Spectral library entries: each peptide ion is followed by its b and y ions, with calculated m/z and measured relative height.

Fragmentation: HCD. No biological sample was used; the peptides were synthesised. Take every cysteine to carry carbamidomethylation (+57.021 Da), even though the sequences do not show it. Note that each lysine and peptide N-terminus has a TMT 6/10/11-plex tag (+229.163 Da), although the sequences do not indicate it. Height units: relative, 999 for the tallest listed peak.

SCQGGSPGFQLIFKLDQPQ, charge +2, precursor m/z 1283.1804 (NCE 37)
147.076; 80 "y1"
244.129; 300 "y2"
317.202; 170 "b1"
477.233; 210 "b2"
605.291; 220 "b3"
662.313; 200 "b4"
719.334; 340 "b5"
806.366; 769 "b6"
957.557; 130 "y6"
960.441; 90 "b8"
983.535; 400 "b14++"
1040.077; 130 "b15++"
1097.590; 999 "b16++"
1104.625; 150 "y7"
1107.509; 190 "b9"
1161.620; 270 "b17++"
1217.709; 50 "y8"
1235.568; 190 "b10"
1348.652; 150 "b11"
1461.736; 80 "b12"

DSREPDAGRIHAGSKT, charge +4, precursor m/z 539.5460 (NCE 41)
294.669; 270 "b3++"
345.197; 999 "b1"
359.190; 230 "b4++"
405.209; 60 "b9+++"
409.577; 40 "y10+++"
415.240; 60 "y6++"
432.229; 60 "b2"
465.230; 619 "b6++"
477.323; 90 "y2"
480.270; 70 "y12+++"
488.590; 50 "b11+++"
529.259; 40 "b8++"
564.355; 60 "y3"
578.343; 80 "y9++"
604.329; 659 "y15+++"
613.862; 589 "y10++"
621.377; 370 "y4"
671.375; 140 "y11++"
692.414; 350 "y5"
719.902; 450 "y12++"
784.423; 70 "y13++"
829.473; 60 "y6"
839.927; 50 "b14++"

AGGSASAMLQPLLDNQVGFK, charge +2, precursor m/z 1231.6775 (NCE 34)
301.207; 120 "b1"
358.229; 30 "b2"
376.276; 340 "y1"
502.282; 140 "b4"
523.344; 130 "y2"
573.319; 160 "b5"
580.366; 649 "y3"
660.351; 280 "b6"
679.434; 240 "y4"
731.389; 460 "b7"
807.493; 60 "y5"
862.429; 649 "b8"
921.536; 440 "y6"
975.513; 559 "b9"
1036.562; 220 "y7"
1103.572; 999 "b10"
1149.646; 190 "y8"
1313.708; 70 "b12"
1359.783; 689 "y10"
1487.842; 50 "y11"
1541.819; 140 "b14"

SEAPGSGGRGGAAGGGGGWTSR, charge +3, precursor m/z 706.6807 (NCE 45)
175.119; 679 "y1"
262.151; 170 "y2"
317.202; 370 "b1"
363.199; 110 "y3"
446.245; 999 "b2"
514.770; 80 "b9++"
517.282; 959 "b3"
549.278; 80 "y4"
606.299; 130 "y5"
607.310; 100 "b12++"
614.335; 60 "b4"
642.828; 20 "b13++"
652.316; 90 "y15++"
663.321; 110 "y6"
671.356; 270 "b5"
680.827; 20 "y16++"
699.850; 60 "b15++"
720.342; 120 "y7"
724.343; 50 "y17++"
728.361; 70 "b16++"
752.854; 40 "y18++"
756.871; 130 "b17++"
758.388; 150 "b6"
777.364; 160 "y8"
785.382; 260 "b18++"
801.380; 200 "y19++"
815.410; 110 "b7"
834.385; 500 "y9"
836.899; 150 "y20++"
872.431; 120 "b8"
878.422; 30 "b19++"
901.420; 50 "y21++"
905.422; 370 "y10"
972.461; 80 "b21++"
976.460; 110 "y11"
1033.481; 180 "y12"
1090.502; 450 "y13"

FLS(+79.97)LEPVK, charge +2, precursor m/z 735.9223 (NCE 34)
376.276; 589 "y1"
377.239; 400 "b1"
490.323; 340 "b2"
572.397; 999 "y3"
701.440; 220 "y4"
814.524; 210 "y5"
899.448; 150 "b5"

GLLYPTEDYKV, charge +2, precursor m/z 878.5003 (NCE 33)
287.192; 140 "b1"
400.276; 470 "b2"
475.344; 140 "y2"
513.360; 959 "b3"
540.792; 40 "y7++"
622.324; 40 "y8++"
638.407; 629 "y3"
676.423; 999 "b4"
753.434; 120 "y4"
773.476; 10 "b5"
819.961; 290 "b10++"
874.524; 40 "b6"
882.477; 60 "y5"
983.525; 50 "y6"
1003.566; 60 "b7"
1080.578; 969 "y7"
1118.593; 320 "b8"
1243.641; 320 "y8"
1281.656; 30 "b9"
1356.725; 120 "y9"
1469.809; 20 "y10"

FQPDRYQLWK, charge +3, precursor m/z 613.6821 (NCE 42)
376.276; 759 "y1"
377.239; 539 "b1"
437.243; 130 "b5++"
505.297; 999 "b2"
518.774; 30 "b6++"
561.835; 410 "y6++"
562.355; 909 "y2"
582.804; 140 "b7++"
667.875; 170 "y8++"
675.439; 350 "y3"
717.377; 310 "b4"
731.904; 60 "y9++"
732.385; 100 "b9++"
803.498; 120 "y4"
966.561; 160 "y5"